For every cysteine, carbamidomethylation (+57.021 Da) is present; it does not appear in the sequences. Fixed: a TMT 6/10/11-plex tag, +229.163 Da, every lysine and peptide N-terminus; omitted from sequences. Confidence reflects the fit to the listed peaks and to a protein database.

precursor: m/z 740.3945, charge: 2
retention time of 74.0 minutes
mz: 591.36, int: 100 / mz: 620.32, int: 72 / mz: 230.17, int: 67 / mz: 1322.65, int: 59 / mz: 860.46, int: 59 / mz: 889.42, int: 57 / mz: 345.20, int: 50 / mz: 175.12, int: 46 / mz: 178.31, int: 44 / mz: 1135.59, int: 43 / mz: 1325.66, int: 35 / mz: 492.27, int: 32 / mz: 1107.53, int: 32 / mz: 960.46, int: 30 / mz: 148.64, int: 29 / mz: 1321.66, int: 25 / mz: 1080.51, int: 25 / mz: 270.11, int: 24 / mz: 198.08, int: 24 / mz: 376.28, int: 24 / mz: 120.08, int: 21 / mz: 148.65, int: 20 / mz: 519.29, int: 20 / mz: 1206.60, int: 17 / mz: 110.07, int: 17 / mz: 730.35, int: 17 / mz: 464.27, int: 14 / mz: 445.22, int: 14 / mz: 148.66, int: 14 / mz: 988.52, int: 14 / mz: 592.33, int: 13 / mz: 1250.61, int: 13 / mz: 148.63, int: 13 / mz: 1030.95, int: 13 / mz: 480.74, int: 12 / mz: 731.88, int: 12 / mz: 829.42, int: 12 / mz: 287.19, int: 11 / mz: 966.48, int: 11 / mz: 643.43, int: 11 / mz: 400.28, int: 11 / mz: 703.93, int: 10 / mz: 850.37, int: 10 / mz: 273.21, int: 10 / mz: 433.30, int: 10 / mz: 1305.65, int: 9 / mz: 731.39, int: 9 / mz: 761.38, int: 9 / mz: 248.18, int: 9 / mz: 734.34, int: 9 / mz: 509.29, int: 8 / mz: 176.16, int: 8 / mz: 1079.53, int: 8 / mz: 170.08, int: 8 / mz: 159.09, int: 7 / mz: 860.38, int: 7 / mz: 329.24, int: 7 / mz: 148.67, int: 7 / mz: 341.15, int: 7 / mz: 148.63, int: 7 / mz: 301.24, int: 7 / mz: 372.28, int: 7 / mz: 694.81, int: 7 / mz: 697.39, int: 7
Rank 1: DFQPGDAFVVR, probability 99%
Modifications: only the fixed ones | Formula: C65[13C]4H103N16[15N]O19 | Mass error: +1.6 ppm | Intensity explained: 53% | Backbone bonds with an ion: 8 of 10 | Peptide ends: one end was not made by the enzyme | Order not shown by the fragments: P4-D6
Annotated peaks: Imm-F (120.08) | y1 (175.12) | tag ion (230.17) | internal PGD (270.11) | internal PGDA (341.15) | b1 (345.20) | a2 (464.27) | b2 (492.27) | y5 (591.36) | a3 (592.33) | b3 (620.32) | parent-H2O++ (731.39) | parent-NH3++ (731.88) | y8 (860.46) | b6 (889.42) | b7 (960.46) | y9 (988.52) | a8 (1079.53) | b8 (1107.53) | y10 (1135.59) | b9 (1206.60)

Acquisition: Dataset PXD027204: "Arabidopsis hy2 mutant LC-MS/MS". Sample source (organism): Arabidopsis thaliana. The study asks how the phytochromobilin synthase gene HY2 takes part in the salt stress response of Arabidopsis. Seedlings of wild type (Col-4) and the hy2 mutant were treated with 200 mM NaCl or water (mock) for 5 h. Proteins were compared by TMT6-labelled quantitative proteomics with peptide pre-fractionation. Conditions of this sample: strain: Col-4; material: seedlings; genotype: wild type; medium: half-strength Murashige and Skoog, 1% sucrose, agar; fraction: 5. Proteins were subjected to digestion with trypsin. Instrument: Orbitrap Fusion Lumos (fragmentation by HCD).